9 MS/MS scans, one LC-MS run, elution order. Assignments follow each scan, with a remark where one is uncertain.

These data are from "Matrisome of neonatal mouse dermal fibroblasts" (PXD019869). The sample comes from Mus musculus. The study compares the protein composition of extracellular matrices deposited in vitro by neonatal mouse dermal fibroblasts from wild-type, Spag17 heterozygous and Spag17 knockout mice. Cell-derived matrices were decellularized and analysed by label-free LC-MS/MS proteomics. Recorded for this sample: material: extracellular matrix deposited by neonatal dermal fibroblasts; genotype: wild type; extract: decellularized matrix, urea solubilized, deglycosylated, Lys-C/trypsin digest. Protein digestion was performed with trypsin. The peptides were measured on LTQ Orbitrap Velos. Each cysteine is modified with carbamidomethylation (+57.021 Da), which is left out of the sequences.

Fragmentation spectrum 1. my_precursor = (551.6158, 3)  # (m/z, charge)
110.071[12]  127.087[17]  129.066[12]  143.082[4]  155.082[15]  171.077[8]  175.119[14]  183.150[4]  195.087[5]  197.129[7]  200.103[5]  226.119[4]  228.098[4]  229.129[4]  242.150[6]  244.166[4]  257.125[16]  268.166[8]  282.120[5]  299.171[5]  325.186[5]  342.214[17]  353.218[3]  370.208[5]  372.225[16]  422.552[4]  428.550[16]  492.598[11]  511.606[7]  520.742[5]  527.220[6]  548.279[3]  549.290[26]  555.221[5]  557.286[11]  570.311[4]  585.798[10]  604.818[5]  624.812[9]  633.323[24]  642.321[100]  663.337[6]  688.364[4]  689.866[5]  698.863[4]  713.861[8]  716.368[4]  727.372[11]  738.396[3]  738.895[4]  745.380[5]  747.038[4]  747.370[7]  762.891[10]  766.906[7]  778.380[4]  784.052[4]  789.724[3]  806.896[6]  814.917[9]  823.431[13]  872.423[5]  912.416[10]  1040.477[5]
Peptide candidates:
1. GAAGLP[+15.9949]GP[+15.9949]KGDRGDAGPK: 0.75
Ions assigned:
127.087  int GP-28
129.066  b2
143.082  int AA
155.082  int GP
171.077  int P[+15.9949]G
200.103  b3
226.119  int AGP
229.129  a4
242.150  int P[+15.9949]K
244.166  y2
257.125  b4
299.171  int GP[+15.9949]K
342.214  a5
370.208  b5
372.225  y4
548.279  y11-18^2
557.286  y11^2
585.798  y12^2
642.321  y13^2
698.863  y14^2
727.372  y15^2
762.891  y16^2
872.423  y9

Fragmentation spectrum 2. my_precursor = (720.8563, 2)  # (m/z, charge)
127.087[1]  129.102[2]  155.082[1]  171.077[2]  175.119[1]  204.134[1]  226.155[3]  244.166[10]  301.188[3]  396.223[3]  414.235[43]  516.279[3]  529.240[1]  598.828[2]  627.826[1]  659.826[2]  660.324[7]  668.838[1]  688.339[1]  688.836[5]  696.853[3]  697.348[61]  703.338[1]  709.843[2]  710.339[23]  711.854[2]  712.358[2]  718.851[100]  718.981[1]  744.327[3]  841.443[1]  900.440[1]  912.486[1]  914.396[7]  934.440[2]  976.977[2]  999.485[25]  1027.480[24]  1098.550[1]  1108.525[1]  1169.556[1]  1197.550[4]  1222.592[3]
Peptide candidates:
1. GERGEAGSP[+15.9949]GIP[+15.9949]GPK: 0.75
Ions assigned:
129.102  y1-18
226.155  y2-18
244.166  y2
301.188  y3
396.223  y4-18
414.235  y4
529.240  b5
627.826  y13^2
711.854  parent-18^2
712.358  parent-18^2 iso1
744.327  b8
841.443  y9
912.486  y10
914.396  b10
999.485  a11
1027.480  b11
1098.550  y12
1169.556  a13
1197.550  b13

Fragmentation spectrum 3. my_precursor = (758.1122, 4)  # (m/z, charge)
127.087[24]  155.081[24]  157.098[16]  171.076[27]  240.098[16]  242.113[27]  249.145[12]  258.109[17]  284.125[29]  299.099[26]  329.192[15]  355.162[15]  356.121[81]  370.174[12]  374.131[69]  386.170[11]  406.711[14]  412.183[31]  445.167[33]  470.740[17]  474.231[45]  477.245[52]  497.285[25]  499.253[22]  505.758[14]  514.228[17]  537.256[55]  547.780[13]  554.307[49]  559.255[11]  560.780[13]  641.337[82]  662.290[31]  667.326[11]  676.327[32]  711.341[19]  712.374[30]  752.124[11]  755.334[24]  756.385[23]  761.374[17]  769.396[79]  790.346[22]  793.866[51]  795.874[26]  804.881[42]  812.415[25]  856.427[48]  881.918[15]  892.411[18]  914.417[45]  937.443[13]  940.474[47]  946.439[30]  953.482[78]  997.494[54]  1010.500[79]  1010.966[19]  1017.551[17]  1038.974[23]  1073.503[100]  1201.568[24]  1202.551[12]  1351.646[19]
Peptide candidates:
1. GHRGFSGLQGPP[+15.9949]GSP[+15.9949]GSPGEQGPSGASGPAGPR: 0.70
Ions assigned:
127.087  int GP-28
155.081  int GP
171.076  int P[+15.9949]G
240.098  int EQ-18
242.113  int GSP
249.145  y5^2
258.109  int EQ
284.125  int PGE
329.192  y3
355.162  int PP[+15.9949]GS
370.174  int QGPS
406.711  b8^2
412.183  int PGEQ
470.740  b9^2
477.245  y11^2
497.285  y5
499.253  b10^2
505.758  y12^2
547.780  b11^2
554.307  y6
560.780  y13-18^2
641.337  y7
667.326  b14-18^2
676.327  b14^2
711.341  y16^2
712.374  y8
761.374  b16^2
769.396  y9
795.874  b17-18^2
804.881  b17^2
812.415  b8
856.427  y10
881.918  b19^2
937.443  b20-18^2
940.474  b9
946.439  b20^2
953.482  y11
997.494  b10
1010.500  y12
1038.974  b22^2
1351.646  b14

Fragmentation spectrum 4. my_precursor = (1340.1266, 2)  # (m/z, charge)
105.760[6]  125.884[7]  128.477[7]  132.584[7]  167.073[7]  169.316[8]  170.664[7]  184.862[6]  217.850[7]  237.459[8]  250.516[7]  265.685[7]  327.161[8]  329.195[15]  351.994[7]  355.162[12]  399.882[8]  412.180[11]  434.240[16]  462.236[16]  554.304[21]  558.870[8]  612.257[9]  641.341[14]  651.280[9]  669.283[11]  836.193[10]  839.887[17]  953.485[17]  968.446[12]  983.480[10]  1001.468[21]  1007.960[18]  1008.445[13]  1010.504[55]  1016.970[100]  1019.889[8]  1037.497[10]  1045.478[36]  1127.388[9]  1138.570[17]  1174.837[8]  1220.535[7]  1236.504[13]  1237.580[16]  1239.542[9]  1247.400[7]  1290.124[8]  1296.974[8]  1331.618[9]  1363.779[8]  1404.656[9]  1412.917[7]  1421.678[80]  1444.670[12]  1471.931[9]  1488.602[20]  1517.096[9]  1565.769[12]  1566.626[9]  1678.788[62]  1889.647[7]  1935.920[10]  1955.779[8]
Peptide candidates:
1. GFSGLQGPP[+15.9949]GSP[+15.9949]GSPGEQGPSGASGPAGPR: 0.40
Ions assigned:
329.195  y3
355.162  int PP[+15.9949]GS
434.240  a5
462.236  b5
554.304  y6
641.341  y7
839.887  y19^2
953.485  y11
968.446  y22^2
1001.468  b11
1007.960  y23-18^2
1008.445  y23-17^2
1010.504  y12
1016.970  y23^2
1045.478  y24^2
1138.570  y13
1331.618  parent-17^2
1404.656  y16-17
1421.678  y16
1678.788  y19

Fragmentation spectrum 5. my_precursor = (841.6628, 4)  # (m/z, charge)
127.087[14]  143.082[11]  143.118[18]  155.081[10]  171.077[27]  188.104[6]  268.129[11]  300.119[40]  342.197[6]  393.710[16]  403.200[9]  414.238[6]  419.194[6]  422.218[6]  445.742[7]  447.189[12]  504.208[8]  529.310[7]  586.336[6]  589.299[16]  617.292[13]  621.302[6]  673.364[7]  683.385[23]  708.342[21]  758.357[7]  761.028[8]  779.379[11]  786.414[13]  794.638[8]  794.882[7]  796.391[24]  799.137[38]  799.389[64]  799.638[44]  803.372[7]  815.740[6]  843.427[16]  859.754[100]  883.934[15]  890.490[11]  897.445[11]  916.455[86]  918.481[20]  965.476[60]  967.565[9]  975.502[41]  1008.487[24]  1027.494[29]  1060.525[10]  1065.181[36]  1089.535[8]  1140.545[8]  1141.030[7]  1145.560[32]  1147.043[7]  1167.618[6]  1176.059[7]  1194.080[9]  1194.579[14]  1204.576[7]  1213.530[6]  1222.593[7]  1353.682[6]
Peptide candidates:
1. GLP[+15.9949]GEFGLP[+15.9949]GPAGPRGERGTP[+15.9949]GESGAAGP[+15.9949]SGPIGSR: 0.30
Ions assigned:
127.087  int GP-28
143.082  int AA
143.118  a2
155.081  int GP
171.077  int P[+15.9949]G
268.129  int P[+15.9949]GP
300.119  int P[+15.9949]GE
393.710  y8^2
422.218  y9^2
447.189  int P[+15.9949]GEF
504.208  int P[+15.9949]GEFG
529.310  y5
586.336  y6
589.299  a6
617.292  b6
673.364  y7
786.414  y8
799.137  y34^4
799.389  y34^4 iso1
799.638  y34^4 iso2
843.427  y9
859.754  y28^3
897.445  y29^3
916.455  y30^3
965.476  y31^3
1008.487  y32^3
1027.494  y33^3
1065.181  y34^3
1147.043  y25-17^2

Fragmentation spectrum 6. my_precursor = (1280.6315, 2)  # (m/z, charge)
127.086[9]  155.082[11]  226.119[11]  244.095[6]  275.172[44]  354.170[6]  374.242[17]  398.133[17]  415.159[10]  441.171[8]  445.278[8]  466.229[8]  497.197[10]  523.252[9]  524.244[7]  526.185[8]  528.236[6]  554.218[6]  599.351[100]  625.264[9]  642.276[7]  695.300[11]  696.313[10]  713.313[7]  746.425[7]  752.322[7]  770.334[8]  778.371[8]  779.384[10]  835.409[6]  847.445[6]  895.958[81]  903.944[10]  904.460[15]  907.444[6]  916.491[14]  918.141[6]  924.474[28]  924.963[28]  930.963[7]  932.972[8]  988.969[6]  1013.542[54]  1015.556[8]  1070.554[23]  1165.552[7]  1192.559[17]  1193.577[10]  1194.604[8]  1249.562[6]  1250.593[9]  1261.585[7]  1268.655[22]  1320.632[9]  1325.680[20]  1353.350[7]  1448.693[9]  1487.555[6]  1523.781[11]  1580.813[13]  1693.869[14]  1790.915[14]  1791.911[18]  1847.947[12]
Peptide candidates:
1. GNDGAVGAAGPP[+15.9949]GPTGPTGPP[+15.9949]GFPGAVGAK: 0.75
Ions assigned:
127.086  int GP-28
155.082  int GP
226.119  int AGP
244.095  int DGA
275.172  y3
374.242  y4
398.133  b5-17
415.159  b5
445.278  y5
466.229  int PP[+15.9949]GPT
497.197  b6-17
523.252  int PP[+15.9949]GPTG
554.218  b7-17
599.351  y7
625.264  b8-17
642.276  b8
695.300  b9-18
713.313  b9
746.425  y8
752.322  b10-18
770.334  b10
847.445  y19^2
895.958  y20^2
916.491  y10
924.474  y21^2
1013.542  y11
1070.554  y12
1268.655  y14
1325.680  y15
1523.781  y17
1580.813  y18
1693.869  y19
1790.915  y20
1791.911  y20 iso1
1847.947  y21

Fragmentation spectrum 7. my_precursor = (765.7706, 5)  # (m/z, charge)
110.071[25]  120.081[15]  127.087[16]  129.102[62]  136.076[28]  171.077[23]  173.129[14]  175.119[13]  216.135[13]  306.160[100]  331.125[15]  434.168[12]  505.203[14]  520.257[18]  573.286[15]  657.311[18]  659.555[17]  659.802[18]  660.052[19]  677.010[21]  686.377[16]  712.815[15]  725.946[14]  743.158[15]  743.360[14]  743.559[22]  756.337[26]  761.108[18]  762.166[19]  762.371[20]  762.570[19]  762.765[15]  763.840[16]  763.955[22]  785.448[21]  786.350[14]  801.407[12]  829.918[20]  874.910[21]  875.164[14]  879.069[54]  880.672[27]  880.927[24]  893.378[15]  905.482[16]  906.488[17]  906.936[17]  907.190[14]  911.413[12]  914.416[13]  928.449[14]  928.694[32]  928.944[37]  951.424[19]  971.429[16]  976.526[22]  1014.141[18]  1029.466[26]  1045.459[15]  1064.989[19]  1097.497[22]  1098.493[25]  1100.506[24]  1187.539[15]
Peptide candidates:
1. LSKDELVKFEPGQSHAGVVQYSHNQMQEHVDMR as its M+1 isotope: 0.90
2. LSKDELVKFEPGQ[+0.9840]SHAGVVQYSHNQMQEHVDMR: 0.05
The 1 Da shift has two readings: isotope or deamidation.
Modifications: none
From protein: Collagen alpha-1(VI) chain (Col6a1, Q04857)
Order not shown by the fragments: L1-E5, K8-E10, P11-H15, G17-V18, V19-Y21, H23-Q25, V30-D31
Ions assigned under the best match:
110.071  Imm-H
120.081  Imm-F
136.076  Imm-Y
173.129  a2
175.119  y1
306.160  y2
520.257  y4
573.286  b5
657.311  y5
686.377  b6
712.815  y11^2
756.337  y12^2
762.166  parent-17^5
762.371  parent-17^5 iso1
762.570  parent-17^5 iso2
762.765  parent-17^5 iso3
785.448  b7
786.350  y6
879.069  y23^3
893.378  y14-17^2
914.416  y7
951.424  y15^2
1029.466  y17^2
1045.459  y8
1064.989  y18^2

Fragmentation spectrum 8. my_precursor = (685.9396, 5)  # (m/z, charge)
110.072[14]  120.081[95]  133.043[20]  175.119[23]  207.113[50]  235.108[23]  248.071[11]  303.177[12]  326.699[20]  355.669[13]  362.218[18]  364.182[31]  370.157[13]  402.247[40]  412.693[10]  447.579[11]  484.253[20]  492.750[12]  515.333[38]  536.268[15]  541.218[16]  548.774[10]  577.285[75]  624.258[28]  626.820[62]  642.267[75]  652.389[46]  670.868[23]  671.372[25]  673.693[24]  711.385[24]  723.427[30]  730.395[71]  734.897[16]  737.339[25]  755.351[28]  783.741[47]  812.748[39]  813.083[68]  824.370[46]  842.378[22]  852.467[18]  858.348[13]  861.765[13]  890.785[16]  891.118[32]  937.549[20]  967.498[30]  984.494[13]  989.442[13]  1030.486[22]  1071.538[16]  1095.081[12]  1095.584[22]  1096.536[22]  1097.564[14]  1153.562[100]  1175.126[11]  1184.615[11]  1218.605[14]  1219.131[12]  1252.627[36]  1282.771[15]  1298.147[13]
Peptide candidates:
1. TMHGNTISFSCGLTRPGELIVGEDEAHIVQR as its M+1 isotope: 0.99
Modifications: only the fixed ones
From protein: Stabilin-1 (Stab1, Q8R4Y4)
Order not shown by the fragments: T1-H3, G4-N5, T14-L19
Ions assigned:
110.072  Imm-H
120.081  Imm-F
133.043  Imm-C(cam)
175.119  y1
207.113  int SF-28
235.108  int SF
248.071  int SC
303.177  y2
326.699  y5^2
362.218  y6^2
370.157  b3
402.247  y3
412.693  b8-18^2
484.253  y8^2
515.333  y4
541.218  b5
548.774  y9^2
577.285  y10^2
624.258  b6-18
626.820  y11^2
642.267  b6
652.389  y5
673.693  y18^3
711.385  y19^3
723.427  y6
730.395  y20^3
737.339  b7-18
755.351  b7
783.741  y21^3
812.748  y22^3
813.083  y22^3 iso1
824.370  b8-18
842.378  b8
852.467  y7
861.765  y23^3
890.785  y24^3
891.118  y24^3 iso1
967.498  y8
989.442  b9
1030.486  b19^2
1095.081  y20^2
1095.584  y20^2 iso1
1096.536  y9
1153.562  y10
1218.605  y22^2
1252.627  y11

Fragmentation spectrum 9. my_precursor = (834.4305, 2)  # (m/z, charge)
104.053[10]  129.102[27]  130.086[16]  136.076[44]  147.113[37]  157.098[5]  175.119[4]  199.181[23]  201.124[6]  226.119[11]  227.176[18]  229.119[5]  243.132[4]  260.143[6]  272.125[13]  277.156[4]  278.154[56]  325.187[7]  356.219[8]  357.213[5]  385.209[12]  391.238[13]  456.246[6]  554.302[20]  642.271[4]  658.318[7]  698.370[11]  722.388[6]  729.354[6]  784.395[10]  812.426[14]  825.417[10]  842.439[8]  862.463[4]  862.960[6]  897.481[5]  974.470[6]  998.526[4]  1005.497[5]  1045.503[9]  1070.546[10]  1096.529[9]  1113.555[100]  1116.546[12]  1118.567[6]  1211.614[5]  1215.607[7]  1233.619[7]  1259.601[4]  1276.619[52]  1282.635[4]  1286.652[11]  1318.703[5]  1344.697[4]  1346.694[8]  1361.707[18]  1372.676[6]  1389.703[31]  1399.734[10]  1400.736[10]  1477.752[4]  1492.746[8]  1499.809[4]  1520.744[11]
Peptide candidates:
1. DLRRHM[+15.9949]LTHTNEK as its M+1 isotope: 0.50
Ions assigned:
104.053  Imm-M
129.102  y1-18
130.086  y1-17
147.113  y1
201.124  a2
229.119  b2
729.354  y6
825.417  b6
842.439  y7
1282.635  y10
1492.746  a12
1520.744  b12